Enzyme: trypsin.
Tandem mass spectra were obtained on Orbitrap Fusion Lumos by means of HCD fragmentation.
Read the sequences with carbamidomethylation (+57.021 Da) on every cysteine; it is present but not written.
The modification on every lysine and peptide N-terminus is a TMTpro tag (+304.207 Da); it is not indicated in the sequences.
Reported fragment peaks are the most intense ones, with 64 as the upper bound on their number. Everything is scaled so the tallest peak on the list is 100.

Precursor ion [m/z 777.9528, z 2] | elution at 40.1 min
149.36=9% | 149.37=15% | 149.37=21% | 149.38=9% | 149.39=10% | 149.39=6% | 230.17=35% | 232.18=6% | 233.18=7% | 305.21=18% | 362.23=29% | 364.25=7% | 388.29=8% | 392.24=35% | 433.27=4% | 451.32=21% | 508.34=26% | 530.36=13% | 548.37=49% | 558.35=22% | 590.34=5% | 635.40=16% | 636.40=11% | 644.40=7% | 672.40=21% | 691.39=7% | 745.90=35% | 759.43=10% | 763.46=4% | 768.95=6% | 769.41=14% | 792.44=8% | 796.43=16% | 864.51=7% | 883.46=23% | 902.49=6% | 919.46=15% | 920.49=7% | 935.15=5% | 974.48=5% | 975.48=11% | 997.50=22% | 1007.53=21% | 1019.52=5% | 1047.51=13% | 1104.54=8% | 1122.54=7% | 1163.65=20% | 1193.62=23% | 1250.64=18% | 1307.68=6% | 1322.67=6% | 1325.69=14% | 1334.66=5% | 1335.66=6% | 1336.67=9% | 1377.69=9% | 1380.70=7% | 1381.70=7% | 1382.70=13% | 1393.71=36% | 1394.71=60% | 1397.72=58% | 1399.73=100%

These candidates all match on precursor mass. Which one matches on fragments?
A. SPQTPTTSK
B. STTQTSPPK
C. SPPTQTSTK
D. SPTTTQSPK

D

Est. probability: 0.99
Fragment annotation: y1+ (451.32) | y2+ (548.37) | y3+ (635.40) | y4+ (763.46) | y5+ (864.51) | y8+ (1163.65) | b1+ (392.24) | b3+ (590.34) | b4+ (691.39) | b5+ (792.44) | b6+ (920.49) | b7+ (1007.53) | y2-H2O+ (530.36) | b6-H2O+ (902.49) | a1+ (364.25) | precursor-H2O++ (768.95) | tag ion (305.21)
Probable second peptide in the scan: GPVNSCQGK, 2+, precursor 777.93. Ions: y2+ (508.34) | b3+ (558.35) | y3+ (636.40) | b4+ (672.40) | b5+ (759.43) | y4+ (796.43) | y5+ (883.46) | b6+ (919.46) | y6+ (997.50) | b7+ (1047.51) | b8+ (1104.54) | y8+ (1193.62)